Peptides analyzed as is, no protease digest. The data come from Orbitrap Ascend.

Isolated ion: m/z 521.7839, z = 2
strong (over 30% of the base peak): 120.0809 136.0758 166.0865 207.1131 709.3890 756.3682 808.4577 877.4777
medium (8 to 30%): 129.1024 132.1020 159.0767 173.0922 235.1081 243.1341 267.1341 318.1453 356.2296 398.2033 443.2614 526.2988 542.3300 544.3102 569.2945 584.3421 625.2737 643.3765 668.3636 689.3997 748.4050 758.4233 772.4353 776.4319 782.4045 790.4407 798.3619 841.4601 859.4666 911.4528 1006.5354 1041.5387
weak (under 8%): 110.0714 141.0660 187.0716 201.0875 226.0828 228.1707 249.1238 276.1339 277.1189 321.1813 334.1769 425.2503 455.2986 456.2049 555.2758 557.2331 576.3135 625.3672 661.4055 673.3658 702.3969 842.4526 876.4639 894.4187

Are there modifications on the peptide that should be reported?
No, none.

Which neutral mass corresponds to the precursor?
1041.553 Da, from (m/z − 1.00728) × 2.

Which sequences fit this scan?
AYVKGGLSTF
Conf.: 99%
Also possible: none close

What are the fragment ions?
immonium F (120.08); a2 (207.11); y8 (808.46); y1 (166.09); immonium Y (136.08); y7 (709.39); b9 (877.48); y2 (267.13); b7 (689.40); b8 (776.43); b2 (235.11); b8-H2O (758.42); b9-H2O (859.47); int. KGGL (356.23); y8-H2O (790.44); b6 (576.31); a7 (661.41); y2-H2O (249.12); int. VK (228.17); b3 (334.18)

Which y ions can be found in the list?
y1, y2, y7 and y8.

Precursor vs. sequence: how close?
Expected m/z 521.7820; deviation +3.6 ppm.

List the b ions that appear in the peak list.
b2, b3, b6, b7, b8 and b9.